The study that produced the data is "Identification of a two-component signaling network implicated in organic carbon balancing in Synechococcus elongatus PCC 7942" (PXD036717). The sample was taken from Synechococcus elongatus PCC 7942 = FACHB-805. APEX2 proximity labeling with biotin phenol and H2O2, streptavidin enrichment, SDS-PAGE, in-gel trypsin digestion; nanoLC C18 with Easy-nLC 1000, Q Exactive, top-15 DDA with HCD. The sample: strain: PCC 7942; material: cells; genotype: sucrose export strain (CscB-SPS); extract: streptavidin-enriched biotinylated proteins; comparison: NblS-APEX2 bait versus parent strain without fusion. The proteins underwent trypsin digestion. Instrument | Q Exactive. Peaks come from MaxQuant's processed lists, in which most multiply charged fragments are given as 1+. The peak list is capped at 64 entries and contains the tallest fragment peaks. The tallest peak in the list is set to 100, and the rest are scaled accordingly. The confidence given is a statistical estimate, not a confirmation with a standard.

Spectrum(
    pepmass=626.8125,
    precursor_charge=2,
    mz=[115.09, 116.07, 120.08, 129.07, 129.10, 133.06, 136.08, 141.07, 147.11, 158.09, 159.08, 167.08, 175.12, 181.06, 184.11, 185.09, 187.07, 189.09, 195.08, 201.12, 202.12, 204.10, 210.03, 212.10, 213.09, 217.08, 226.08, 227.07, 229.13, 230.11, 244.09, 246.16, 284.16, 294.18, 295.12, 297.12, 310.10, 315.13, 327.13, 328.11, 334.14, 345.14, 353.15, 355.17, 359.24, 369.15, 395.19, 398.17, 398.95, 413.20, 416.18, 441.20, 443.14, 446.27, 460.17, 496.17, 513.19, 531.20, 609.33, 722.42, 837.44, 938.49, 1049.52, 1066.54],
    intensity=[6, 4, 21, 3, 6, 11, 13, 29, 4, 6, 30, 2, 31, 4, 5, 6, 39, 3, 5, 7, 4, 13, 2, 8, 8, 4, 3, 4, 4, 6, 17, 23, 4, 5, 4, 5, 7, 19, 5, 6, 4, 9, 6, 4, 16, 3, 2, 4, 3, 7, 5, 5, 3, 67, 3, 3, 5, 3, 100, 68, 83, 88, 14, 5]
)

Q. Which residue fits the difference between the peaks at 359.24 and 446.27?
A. The spacing comes out at 87.03. That corresponds to serine (S), residue mass 87.03.

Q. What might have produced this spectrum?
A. ADQTDLYSLAR, probability 99%

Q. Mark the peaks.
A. 609.33 y5, 938.49 y8, 837.44 y7, 722.42 y6, 446.27 y4, 187.07 b2, 175.12 y1, 159.08 a2, 246.16 y2, 315.13 b3, 244.09 int. DQ, 359.24 y3, 1049.52 y9-17, 136.08 imm Y, 345.14 int. DQT, 212.10 int. QT-18, 201.12 int. SL, 230.11 int. QT, 158.09 y1-17, 416.18 b4, 513.19 b5-18, 327.13 int. DQT-18, 1066.54 y9, 297.12 b3-18, 217.08 int. TD, 202.12 int. QT-28, 398.17 b4-18, 229.13 y2-17, 531.20 b5, 460.17 int. DQTD, 189.09 int. TD-28

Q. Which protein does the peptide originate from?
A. Dihydrolipoamide acetyltransferase component of pyruvate dehydrogenase complex (Synpcc7942_1068, Q31PC1), residues 313 to 323; it is shared, with other genes numbering 1.

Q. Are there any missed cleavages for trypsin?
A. Zero.

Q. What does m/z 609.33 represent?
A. mz=609.33; ion=y5; description=the last 5 residues (YSLAR), charge 1+